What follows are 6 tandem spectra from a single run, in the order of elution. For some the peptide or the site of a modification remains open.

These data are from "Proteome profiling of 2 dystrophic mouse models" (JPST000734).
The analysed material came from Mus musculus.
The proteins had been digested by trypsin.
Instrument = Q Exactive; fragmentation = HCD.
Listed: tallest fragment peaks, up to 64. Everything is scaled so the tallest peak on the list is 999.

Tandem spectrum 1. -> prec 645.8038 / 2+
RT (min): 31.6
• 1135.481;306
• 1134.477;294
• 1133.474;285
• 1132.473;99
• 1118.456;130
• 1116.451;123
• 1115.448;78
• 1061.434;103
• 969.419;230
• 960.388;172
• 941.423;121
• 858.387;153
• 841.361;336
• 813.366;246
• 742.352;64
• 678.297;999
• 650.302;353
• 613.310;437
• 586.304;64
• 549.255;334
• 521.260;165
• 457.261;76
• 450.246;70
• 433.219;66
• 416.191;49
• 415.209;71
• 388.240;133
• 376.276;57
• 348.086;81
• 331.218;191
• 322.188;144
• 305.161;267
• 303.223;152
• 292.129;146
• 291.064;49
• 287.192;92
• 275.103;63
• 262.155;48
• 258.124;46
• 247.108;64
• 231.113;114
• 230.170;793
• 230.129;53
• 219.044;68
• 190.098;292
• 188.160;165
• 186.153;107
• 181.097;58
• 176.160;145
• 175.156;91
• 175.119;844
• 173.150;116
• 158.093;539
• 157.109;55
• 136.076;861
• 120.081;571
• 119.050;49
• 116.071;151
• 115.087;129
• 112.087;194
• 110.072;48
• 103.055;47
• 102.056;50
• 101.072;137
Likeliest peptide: no reliable match

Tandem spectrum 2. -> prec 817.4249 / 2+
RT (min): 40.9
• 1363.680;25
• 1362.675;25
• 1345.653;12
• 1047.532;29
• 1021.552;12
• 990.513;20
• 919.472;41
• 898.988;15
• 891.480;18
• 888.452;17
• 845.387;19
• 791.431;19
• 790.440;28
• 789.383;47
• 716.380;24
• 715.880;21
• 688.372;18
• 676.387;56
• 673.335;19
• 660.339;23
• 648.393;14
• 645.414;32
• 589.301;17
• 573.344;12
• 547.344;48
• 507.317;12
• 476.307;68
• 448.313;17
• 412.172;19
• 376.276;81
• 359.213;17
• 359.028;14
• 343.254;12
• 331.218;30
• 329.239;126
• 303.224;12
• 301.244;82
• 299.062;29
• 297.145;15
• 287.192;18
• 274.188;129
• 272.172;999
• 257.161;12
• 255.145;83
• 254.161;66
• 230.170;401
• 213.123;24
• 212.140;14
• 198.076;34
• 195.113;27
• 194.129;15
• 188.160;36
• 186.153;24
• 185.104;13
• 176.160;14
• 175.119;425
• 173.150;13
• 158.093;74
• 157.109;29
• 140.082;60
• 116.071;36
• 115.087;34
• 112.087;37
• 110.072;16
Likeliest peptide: (+229.16)-VFAENQ(+0.98)AGLSDPR
Estimated probability: 90%
Alternatives: (+229.16)-VFAEN(+0.98)QAGLSDPR (5%)
The fragments leave the site open.
Peaks accounted for for the leading candidate: 272.172 (y2); 175.119 (y1); 230.170 (whole tag); 329.239 (b1); 255.145 (y2-17); 301.244 (a1); 158.093 (y1-17); 476.307 (b2); 254.161 (y2-18); 676.387 (b4); 547.344 (b3); 919.472 (b6); 112.087 (Imm-R-17); 1047.532 (b8); 157.109 (y1-18); 1363.680 (b11 M+1); 1362.675 (b11); 990.513 (b7); 891.480 (a6); 448.313 (a2); 648.393 (a4); 1345.653 (b11-17)

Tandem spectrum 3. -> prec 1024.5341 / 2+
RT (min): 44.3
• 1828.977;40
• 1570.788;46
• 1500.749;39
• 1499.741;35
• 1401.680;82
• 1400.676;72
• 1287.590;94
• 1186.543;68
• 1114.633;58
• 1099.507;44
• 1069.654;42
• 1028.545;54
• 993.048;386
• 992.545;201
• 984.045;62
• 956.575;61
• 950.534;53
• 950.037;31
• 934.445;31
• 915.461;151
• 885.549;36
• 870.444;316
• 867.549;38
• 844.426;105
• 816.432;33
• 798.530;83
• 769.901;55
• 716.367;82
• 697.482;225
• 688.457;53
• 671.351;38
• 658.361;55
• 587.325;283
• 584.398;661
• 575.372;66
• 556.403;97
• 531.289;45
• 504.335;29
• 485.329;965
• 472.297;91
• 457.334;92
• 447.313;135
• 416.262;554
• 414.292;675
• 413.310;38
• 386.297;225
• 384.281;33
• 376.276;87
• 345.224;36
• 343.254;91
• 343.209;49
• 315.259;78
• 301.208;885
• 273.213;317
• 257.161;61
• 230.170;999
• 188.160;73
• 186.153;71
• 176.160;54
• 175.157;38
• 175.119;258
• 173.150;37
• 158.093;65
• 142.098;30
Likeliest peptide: (+229.16)-AIAVLTSGGDAQGM(+15.99)N(+0.98)AAVR
Estimated probability: 99%
Peaks accounted for: 230.170 (whole tag); 485.329 (b3); 301.208 (b1); 414.292 (b2); 584.398 (b4); 416.262 (y4); 993.048 (p-64^2+ M+1); 273.213 (a1); 870.444 (y9-64); 175.119 (y1); 386.297 (a2); 697.482 (b5); 992.545 (p-64^2+); 556.403 (a4); 1287.590 (y14-64); 457.334 (a3); 798.530 (b6); 1401.680 (y15-64 M+1); 1400.676 (y15-64); 1186.543 (y13-64); 158.093 (y1-17); 257.161 (y2-17); 1114.633 (b10); 1570.788 (y17-64); 531.289 (y5); 1099.507 (y12-64); 1500.749 (b14-17); 867.549 (b7-18); 671.351 (y7-64); 345.224 (y3); 1499.741 (y16-64); 934.445 (y9)

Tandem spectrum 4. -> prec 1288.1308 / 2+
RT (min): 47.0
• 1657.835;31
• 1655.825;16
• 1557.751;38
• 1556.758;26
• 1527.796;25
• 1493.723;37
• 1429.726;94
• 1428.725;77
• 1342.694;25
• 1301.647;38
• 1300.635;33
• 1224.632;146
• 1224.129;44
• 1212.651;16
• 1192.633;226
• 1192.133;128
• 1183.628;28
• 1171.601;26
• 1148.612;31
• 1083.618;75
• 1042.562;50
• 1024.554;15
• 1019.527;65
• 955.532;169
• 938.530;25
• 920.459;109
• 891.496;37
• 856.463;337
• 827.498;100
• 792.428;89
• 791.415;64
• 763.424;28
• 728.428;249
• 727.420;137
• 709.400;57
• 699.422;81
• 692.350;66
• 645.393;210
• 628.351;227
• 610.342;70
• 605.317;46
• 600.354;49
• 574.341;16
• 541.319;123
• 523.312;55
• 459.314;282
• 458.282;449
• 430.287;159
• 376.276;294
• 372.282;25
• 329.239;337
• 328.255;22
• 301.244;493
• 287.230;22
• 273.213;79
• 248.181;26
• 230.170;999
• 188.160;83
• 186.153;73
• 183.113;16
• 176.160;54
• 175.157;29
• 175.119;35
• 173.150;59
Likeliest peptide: (+229.16)-VEM(+15.99)SVEVSEEGAQVMW(+31.99)MK(+229.16)
Estimated probability: 15%
Alternatives: (+229.16)-VEM(+15.99)SVEVSEEGAQVM(+31.99)WMK(+229.16) (15%); (+229.16)-VEM(+15.99)SVEVSEEGAQVMWM(+31.99)K(+229.16) (10%)
The fragments leave the site open.
Peaks accounted for for the leading candidate: 230.170 (whole tag); 301.244 (a1); 458.282 (b2); 329.239 (b1); 856.463 (b6-64); 376.276 (y1); 628.351 (b4-64); 955.532 (b7-64); 430.287 (a2); 727.420 (b5-64); 541.319 (b3-64); 920.459 (b6); 692.350 (b4); 1019.527 (b7); 791.415 (b5); 1042.562 (b8-64); 605.317 (b3); 1557.751 (b13-64 M+1); 763.424 (a5); 1171.601 (b9-64); 1556.758 (b13-64); 1655.825 (b14-64)

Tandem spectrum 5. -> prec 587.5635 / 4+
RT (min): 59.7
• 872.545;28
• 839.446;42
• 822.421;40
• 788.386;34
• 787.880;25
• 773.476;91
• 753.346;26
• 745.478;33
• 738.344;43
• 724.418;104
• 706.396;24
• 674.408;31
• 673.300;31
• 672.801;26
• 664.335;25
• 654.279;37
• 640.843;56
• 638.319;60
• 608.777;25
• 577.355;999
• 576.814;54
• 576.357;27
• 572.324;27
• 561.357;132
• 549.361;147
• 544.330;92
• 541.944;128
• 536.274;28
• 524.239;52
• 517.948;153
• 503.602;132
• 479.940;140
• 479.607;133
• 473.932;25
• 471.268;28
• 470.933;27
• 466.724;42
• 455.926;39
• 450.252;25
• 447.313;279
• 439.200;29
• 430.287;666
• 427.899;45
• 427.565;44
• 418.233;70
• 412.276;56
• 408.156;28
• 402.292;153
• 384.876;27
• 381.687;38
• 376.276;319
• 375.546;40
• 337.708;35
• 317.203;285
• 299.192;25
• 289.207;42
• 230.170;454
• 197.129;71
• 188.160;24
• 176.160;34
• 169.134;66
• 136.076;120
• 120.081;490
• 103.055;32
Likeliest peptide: (+229.16)-SLFPVVLEQLDDYNAK(+229.16) + a calcium ion in place of two protons (+37.947 Da) (site open)
Estimated probability: 90%
Peaks accounted for: 577.355 (b3); 430.287 (b2); 120.081 (Imm-F); 230.170 (whole tag); 376.276 (y1); 317.203 (b1); 447.313 (y2); 402.292 (a2); 549.361 (a3); 561.357 (y3); 136.076 (Imm-Y); 724.418 (y4); 544.330 (y3-17); 773.476 (b5); 197.129 (internal PV); 169.134 (internal PV-28); 412.276 (b2-18); 738.344 (y10^2+); 839.446 (y5); 289.207 (a1); 822.421 (y5-17); 788.386 (y11^2+ M+1); 745.478 (a5); 673.300 (y9-17^2+); 674.408 (b4); 872.545 (b6); 672.801 (y9-18^2+); 608.777 (y8-17^2+); 787.880 (y11^2+)

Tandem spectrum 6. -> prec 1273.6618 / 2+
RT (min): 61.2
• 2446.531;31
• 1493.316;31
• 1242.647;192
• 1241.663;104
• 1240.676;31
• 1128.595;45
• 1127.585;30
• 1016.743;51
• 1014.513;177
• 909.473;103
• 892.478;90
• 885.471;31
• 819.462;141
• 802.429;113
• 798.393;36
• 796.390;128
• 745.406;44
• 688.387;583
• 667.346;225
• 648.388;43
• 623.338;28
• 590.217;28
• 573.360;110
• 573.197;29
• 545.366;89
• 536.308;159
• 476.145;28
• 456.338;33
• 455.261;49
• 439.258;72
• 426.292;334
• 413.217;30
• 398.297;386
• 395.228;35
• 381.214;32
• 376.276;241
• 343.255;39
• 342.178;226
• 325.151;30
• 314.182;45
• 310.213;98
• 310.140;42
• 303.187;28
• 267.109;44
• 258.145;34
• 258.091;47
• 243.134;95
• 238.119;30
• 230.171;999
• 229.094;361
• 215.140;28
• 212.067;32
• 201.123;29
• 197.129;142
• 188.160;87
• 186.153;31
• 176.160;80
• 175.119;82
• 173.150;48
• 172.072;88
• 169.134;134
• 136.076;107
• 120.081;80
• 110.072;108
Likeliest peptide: (+229.16)-PVFDGGM(+15.99)EIIGYIIEMC(+57.02)K(+229.16)
Estimated probability: 99%
Peaks accounted for: 230.171 (whole tag); 688.387 (b4); 398.297 (a2); 426.292 (b2); 376.276 (y1); 667.346 (y3); 1242.647 (y8); 1014.513 (b8-64); 536.308 (y2); 796.390 (y4); 802.429 (b6); 573.360 (b3); 136.076 (Imm-Y); 1241.663 (p-64^2+); 909.473 (y5); 243.134 (internal EI); 545.366 (a3); 120.081 (Imm-F); 745.406 (b5); 885.471 (b7-64); 1240.676 (b10-64); 215.140 (internal EI-28)